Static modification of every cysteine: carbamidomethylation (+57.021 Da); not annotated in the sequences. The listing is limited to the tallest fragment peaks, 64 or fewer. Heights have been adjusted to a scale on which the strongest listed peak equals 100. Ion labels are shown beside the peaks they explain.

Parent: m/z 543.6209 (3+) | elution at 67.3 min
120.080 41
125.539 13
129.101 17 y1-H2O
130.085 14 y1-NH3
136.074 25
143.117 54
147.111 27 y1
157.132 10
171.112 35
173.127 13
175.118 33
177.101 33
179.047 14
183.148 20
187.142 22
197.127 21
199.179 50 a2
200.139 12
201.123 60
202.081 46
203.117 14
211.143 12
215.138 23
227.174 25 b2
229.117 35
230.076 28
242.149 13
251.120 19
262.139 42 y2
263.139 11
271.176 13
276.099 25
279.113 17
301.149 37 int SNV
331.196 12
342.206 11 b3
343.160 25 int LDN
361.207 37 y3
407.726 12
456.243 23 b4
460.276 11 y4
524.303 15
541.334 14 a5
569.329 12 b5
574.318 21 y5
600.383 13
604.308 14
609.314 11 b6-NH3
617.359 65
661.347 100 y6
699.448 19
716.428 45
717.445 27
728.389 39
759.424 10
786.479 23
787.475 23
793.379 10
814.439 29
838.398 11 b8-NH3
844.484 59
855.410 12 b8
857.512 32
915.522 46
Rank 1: LLDNLGNDLSNVVDK
Probability correct: 0.99
Other contenders: none
Modifications: none; Precursor error: -0.5 ppm; Backbone bonds with an ion: 11 of 14; From protein: BPI fold-containing family A member 2 (BPIFA2, Q96DR5); Protein positions: 21-35; Precursor neutral mass: 1627.841 Da

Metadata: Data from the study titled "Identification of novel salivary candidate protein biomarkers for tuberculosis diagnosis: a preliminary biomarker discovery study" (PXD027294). Taxonomy: Homo sapiens. Sample conditions: material: saliva. Cleaved with trypsin. Recorded with HCD fragmentation (instrument: Q Exactive).